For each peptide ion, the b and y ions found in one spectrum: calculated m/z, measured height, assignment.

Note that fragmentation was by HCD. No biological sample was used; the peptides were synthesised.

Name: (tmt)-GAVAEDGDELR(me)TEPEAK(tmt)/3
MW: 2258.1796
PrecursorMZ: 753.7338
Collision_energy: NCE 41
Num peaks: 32
287.192 44 b1
337.208 17 y4^2+
358.229 87 b2
376.276 45 y1
447.313 59 y2
457.297 70 b3
528.334 44 b4
537.311 3 y7^2+
576.355 15 y3
593.853 39 y8^2+
657.377 32 b5
658.375 45 y9^2+
673.408 100 y4
678.852 3 b11^2+
715.888 4 y10^2+
729.375 3 b12^2+
744.399 33 y11^2+
772.404 40 b6
793.897 10 b13^2+
801.912 4 y12^2+
802.451 15 y5
829.425 7 b7
866.434 2 y13^2+
901.952 6 y14^2+
903.498 20 y6
906.944 4 b15^2+
942.463 2 b16^2+
944.452 42 b8
951.486 7 y15^2+
987.005 2 y16^2+
1073.495 26 b9
1186.579 6 b10

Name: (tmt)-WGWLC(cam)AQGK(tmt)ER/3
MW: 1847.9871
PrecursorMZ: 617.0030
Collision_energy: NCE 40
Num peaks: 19
175.119 78 y1
304.162 6 y2
359.724 9 y4^2+
416.250 36 b1
459.272 9 y6^2+
473.271 47 b2
539.287 10 y7^2+
595.829 15 y8^2+
659.350 100 b3
688.869 15 y9^2+
717.380 45 y10^2+
718.441 16 y4
772.434 49 b4
917.537 26 y6
932.465 23 b5
1003.502 11 b6
1077.567 48 y7
1190.651 31 y8
1433.752 21 y10

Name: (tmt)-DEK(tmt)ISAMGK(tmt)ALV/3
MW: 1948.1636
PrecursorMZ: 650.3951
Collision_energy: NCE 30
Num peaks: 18
231.170 8 y2
345.197 73 b1
416.252 38 b3^2+
424.267 4 y6^2+
472.794 88 b4^2+
474.240 19 b2
516.310 73 b5^2+
551.829 100 b6^2+
659.465 8 y4
716.487 38 y5
738.473 27 y10^2+
802.994 46 y11^2+
824.489 8 b9^2+
847.527 27 y6
860.008 8 b10^2+
918.564 15 y7
1005.596 27 y8
1118.681 4 y9

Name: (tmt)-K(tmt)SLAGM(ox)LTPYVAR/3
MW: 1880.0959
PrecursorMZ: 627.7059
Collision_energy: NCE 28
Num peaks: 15
175.119 40 y1
294.218 10 b1^2+
337.734 10 b2^2+
394.276 70 b3^2+
429.794 70 b4^2+
458.305 20 b5^2+
531.823 40 b6^2+
588.365 40 b7^2+
605.341 80 y5
638.889 100 b8^2+
706.388 20 y6
768.947 20 b10^2+
818.481 10 b11^2+
819.472 10 y7
853.999 10 b12^2+

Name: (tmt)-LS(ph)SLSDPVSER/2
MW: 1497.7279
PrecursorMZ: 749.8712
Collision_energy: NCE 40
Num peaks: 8
175.119 24 y1
304.162 2 y2
343.254 14 b1
391.194 2 y3
587.315 100 y5
789.374 2 y7
912.428 3 b6
989.490 2 y9

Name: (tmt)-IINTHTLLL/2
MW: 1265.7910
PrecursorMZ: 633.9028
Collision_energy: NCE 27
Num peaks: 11
245.186 4 y2
404.748 12 b5^2+
455.271 71 b6^2+
459.318 2 y4
511.813 93 b7^2+
568.355 100 b8^2+
570.381 1 b3
596.377 1 y5
671.429 3 b4
808.488 5 b5
909.536 2 b6

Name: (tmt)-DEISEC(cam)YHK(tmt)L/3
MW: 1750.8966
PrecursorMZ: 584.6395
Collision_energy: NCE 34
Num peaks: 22
132.102 1 y1
313.713 49 y3^2+
345.197 10 b1
395.245 8 y4^2+
474.240 28 b2
475.260 13 y5^2+
489.360 100 y2
539.781 3 y6^2+
583.297 4 y7^2+
587.324 34 b3
626.419 62 y3
632.279 15 b8^2+
639.839 2 y8^2+
674.356 26 b4
704.361 3 y9^2+
789.482 14 y4
803.398 43 b5
949.513 5 y5
963.429 34 b6
1078.555 2 y6
1126.492 16 b7
1165.587 3 y7

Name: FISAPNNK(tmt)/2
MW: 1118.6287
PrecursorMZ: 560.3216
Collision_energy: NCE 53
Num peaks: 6
261.160 39 b2
348.192 11 b3
376.276 100 y1
490.319 48 y2
604.362 82 y3
701.414 32 y4

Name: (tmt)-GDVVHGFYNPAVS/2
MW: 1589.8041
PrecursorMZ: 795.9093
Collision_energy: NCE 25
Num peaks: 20
205.118 2 y2
373.208 28 y4
397.722 6 b6^2+
402.219 2 b2
471.256 8 b7^2+
487.251 4 y5
501.287 3 b3
552.787 9 b8^2+
600.355 9 b4
609.809 74 b9^2+
650.314 1 y6
658.335 25 b10^2+
693.854 100 b11^2+
737.414 11 b5
743.388 71 b12^2+
794.436 3 b6
941.504 5 b7
991.463 2 y9
1104.568 7 b8
1218.610 14 b9

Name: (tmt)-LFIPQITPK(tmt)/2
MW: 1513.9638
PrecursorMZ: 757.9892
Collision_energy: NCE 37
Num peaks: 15
343.254 41 b1
376.276 15 y1
456.789 2 y6^2+
473.328 86 y2
490.323 100 b2
574.376 22 y3
603.407 64 b3
687.460 12 y4
815.519 4 y5
828.518 10 b5
912.572 69 y6
941.602 6 b6
1025.656 6 y7
1042.650 7 b7
1172.724 5 y8

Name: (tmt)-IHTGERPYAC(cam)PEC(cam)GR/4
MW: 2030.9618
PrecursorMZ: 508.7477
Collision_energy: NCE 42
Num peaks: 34
175.119 27 y1
196.589 1 y3^2+
232.140 19 y2
240.660 29 b2^2+
291.184 9 b3^2+
308.514 3 b6^3+
309.637 25 y5^2+
319.695 2 b4^2+
340.864 4 b7^3+
343.254 95 b1
384.216 3 b5^2+
389.652 2 y6^2+
392.171 87 y3
395.219 6 b8^3+
418.898 7 b9^3+
425.171 1 y7^2+
462.267 22 b6^2+
480.313 30 b2
510.793 4 b7^2+
521.214 47 y4
581.361 2 b3
592.325 37 b8^2+
618.266 100 y5
627.843 29 b9^2+
633.279 3 y10^2+
638.382 2 b4
697.801 2 y11^2+
707.859 7 b10^2+
726.311 12 y12^2+
767.425 4 b5
776.835 9 y13^2+
778.297 7 y6
849.334 4 y7
1109.450 7 y9

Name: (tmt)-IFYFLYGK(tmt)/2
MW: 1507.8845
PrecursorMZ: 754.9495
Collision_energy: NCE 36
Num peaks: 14
343.254 100 b1
376.276 54 y1
433.297 57 y2
490.323 61 b2
596.361 67 y3
653.386 51 b3
709.445 50 y4
800.454 54 b4
856.513 51 y5
913.539 43 b5
1019.576 47 y6
1076.602 22 b6
1133.623 7 b7
1166.645 72 y7

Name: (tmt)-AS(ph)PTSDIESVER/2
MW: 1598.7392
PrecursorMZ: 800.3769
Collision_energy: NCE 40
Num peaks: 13
175.119 100 y1
301.207 63 b1
304.162 11 y2
403.230 7 y3
468.206 8 b2
490.262 52 y4
619.305 10 y5
732.389 67 y6
847.416 6 y7
868.365 12 b6
934.448 10 y8
1035.495 4 y9
1132.548 32 y10